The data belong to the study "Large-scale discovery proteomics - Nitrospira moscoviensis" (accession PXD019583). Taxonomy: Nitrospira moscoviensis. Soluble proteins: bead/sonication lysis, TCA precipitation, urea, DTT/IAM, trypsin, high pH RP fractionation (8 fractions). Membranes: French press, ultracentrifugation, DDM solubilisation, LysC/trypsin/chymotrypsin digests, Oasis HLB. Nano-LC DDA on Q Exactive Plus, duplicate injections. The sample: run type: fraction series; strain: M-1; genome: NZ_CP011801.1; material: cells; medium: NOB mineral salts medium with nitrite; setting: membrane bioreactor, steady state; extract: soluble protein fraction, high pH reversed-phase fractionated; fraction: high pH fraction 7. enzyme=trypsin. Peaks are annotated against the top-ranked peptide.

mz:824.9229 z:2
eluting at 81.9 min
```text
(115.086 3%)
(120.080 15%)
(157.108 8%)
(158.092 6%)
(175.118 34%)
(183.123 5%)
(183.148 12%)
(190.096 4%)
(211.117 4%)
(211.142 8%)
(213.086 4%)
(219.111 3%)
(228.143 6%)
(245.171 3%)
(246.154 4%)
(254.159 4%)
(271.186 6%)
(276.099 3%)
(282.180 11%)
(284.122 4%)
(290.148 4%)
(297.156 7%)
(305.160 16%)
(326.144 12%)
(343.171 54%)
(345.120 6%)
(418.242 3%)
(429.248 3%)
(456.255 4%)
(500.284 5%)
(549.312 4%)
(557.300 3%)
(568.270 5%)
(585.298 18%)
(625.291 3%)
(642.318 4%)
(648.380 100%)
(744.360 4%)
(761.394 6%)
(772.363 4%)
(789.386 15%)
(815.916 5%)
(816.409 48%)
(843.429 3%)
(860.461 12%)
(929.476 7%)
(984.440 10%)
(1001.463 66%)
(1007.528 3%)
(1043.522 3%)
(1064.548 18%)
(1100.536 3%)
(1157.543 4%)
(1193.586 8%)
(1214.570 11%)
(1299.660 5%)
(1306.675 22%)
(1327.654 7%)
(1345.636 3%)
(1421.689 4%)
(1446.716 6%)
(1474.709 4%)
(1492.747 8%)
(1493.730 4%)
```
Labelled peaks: 175.118 is y1 | 549.312 is y5 | 648.380 is y6 | 860.461 is y8 | 1007.528 is y9 | 1064.548 is y10 | 1193.586 is y11 | 1306.675 is y12 | 1421.689 is y13 | 1492.747 is y14 | 228.143 is b2 | 343.171 is b3 | 456.255 is b4 | 585.298 is b5 | 642.318 is b6 | 789.386 is b7 | 1001.463 is b9 | 1100.536 is b10 | 1157.543 is b11 | 1214.570 is b12 | 1327.654 is b13 | 1474.709 is b14 | 157.108 is y1-H2O | 158.092 is y1-NH3 | 305.160 is y2-NH3 | 418.242 is y3-NH3 | 843.429 is y8-NH3 | 211.117 is b2-NH3 | 326.144 is b3-NH3 | 568.270 is b5-NH3 | 625.291 is b6-NH3 | 772.363 is b7-NH3 | 984.440 is b9-NH3 | 557.300 is a5 | 761.394 is a7 | 1299.660 is a13 | 815.916 is parent-H2O²⁺ | 816.409 is parent-NH3²⁺ | 213.086 is internal-PD | 120.080 is imm(F)
Assignment: RADIEGFPDVGGLFR (prob. 99%)
Modifications: none
Formula: C74H113N21O22
Monoisotopic mass: 1647.8369 Da
Intensity explained: 82%
Bond coverage: 13 of 14
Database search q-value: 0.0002
Source protein: Rubrerythrin (rbr, A0A0K2GF07)
Precursor neutral mass: 1647.831 Da